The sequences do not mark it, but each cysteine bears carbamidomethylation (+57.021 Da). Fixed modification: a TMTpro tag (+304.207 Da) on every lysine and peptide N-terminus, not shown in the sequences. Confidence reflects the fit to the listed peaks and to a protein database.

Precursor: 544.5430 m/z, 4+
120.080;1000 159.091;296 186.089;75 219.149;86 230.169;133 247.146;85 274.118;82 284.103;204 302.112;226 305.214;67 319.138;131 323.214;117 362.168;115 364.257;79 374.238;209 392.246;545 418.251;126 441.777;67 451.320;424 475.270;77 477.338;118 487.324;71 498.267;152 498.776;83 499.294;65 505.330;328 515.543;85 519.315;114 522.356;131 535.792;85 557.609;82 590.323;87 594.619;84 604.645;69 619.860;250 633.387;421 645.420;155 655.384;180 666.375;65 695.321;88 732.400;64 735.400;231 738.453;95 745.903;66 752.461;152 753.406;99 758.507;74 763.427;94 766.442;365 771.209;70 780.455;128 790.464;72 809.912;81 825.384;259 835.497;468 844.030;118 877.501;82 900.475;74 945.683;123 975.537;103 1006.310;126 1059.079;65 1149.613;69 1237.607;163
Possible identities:
1) SIQFVDWCPT[Dehydrated]GFK - good, 85%
2) anything else - speculative, 15%
Modifications: dehydration on T10
Formula: C90[13C]14H153N19[15N]4O25S
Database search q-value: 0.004
Order not fixed by the main ion series: V5-W7, T10-F12
Annotated peaks:
| m/z | ion |
|---|---|
| 120.080 | imm F |
| 159.091 | imm W |
| 274.118 | internal DW-CO |
| 302.112 | internal DW |
| 305.214 | cleaved tag |
| 362.168 | internal FVD |
| 392.246 | b1 |
| 418.251 | y5²⁺ |
| 451.320 | y1 |
| 477.338 | a2 |
| 487.324 | b2-H2O |
| 498.267 | y6²⁺ |
| 505.330 | b2 |
| 633.387 | b3 |
| 738.453 | y4 |
| 752.461 | a4 |
| 763.427 | b4-NH3 |
| 780.455 | b4 |
| 835.497 | y5 |

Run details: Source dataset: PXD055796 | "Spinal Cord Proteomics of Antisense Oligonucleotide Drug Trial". The sample under study is from Homo sapiens. The sample: run type: fraction series; material: spinal cord tissue; extract: high-pH reversed-phase peptide fraction; fraction: 25. Proteolysis was carried out with trypsin. For these measurements the instrument was Orbitrap Astral and fragmentation was done by HCD.